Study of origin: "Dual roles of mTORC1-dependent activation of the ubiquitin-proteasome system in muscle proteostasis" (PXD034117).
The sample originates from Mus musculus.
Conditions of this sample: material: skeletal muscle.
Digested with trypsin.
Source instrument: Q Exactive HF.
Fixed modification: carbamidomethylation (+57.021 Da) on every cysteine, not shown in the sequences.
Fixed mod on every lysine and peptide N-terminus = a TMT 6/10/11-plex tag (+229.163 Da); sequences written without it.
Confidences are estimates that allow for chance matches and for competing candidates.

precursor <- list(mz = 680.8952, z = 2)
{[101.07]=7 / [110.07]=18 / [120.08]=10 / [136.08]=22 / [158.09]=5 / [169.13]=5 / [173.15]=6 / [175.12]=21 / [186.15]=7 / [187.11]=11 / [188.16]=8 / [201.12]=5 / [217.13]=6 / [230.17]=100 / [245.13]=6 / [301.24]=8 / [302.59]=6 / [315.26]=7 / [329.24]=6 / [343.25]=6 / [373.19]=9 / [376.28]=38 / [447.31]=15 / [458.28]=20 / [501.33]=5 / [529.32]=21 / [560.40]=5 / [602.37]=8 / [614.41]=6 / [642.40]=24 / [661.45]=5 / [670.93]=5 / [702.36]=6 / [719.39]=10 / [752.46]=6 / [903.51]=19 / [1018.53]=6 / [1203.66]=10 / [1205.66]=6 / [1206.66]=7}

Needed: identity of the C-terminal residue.
Arginine, symbol R.

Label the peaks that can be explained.
imm(Q) 101.07 | imm(F) 120.08 | y1-17 158.09 | y1 175.12 | tag ion 230.17 | a1 315.26 | b1 343.25 | internal-PFQ 373.19 | b2 458.28 | a3 501.33 | b3 529.32 | a4 614.41 | b4 642.40 | y6-17 702.36 | y6 719.39 | y8 903.51 | y9 1018.53

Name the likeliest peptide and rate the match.
LDAIPFQTAR, probability 0.99

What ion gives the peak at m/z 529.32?
m/z 529.32 = b3; the first 3 residues (LDA), charge 1+.

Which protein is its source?
Nebulin-related-anchoring protein (Nrap, Q80XB4), residues 1528 to 1537.

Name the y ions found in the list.
y1, y6, y8 and y9.

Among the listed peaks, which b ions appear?
b1, b2, b3 and b4.